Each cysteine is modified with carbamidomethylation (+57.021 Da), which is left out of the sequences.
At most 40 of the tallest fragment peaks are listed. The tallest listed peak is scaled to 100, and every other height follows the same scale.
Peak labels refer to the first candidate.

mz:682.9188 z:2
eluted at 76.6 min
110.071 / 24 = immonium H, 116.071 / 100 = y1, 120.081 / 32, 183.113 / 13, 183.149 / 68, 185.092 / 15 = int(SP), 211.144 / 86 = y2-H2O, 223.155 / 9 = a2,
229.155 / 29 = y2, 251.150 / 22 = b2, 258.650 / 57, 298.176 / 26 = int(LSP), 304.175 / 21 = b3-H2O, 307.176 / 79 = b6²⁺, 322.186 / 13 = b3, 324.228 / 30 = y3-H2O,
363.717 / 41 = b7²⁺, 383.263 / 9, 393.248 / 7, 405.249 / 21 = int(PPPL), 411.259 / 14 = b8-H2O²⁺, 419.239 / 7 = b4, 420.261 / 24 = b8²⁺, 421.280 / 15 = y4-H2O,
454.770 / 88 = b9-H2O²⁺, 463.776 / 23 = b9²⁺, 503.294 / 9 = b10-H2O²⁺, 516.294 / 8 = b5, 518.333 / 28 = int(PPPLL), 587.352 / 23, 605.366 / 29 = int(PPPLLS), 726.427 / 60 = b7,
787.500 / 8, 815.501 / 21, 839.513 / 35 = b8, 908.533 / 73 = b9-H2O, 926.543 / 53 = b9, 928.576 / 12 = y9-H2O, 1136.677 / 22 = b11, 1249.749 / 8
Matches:
  HLAPPPLLSPLLP | 99%
Chemical formula: C67H109N15O15; Precursor error: +0.2 ppm; Share of listed intensity explained: 81%; From protein: Mediator of DNA damage checkpoint protein 1 (MDC1, Q14676); Protein positions: 1060-1072; Organism: Homo sapiens; Precursor neutral mass: 1363.823 Da; Peptide ends: one end was not made by the enzyme; Residues the ladder does not order: H1-L2, P10-L11

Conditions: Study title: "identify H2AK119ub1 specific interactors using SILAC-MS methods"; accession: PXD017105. The sample under study is from Homo sapiens. Experimental condition: strain: HEK293T; material: nuclear extract pull-down; extract: mononucleosome pull-down, in-gel digest; bait: H2AK119ub1 mononucleosome and unmodified H2A mononucleosome mixed. The protease used was trypsin. Spectra were recorded on Q Exactive using HCD fragmentation.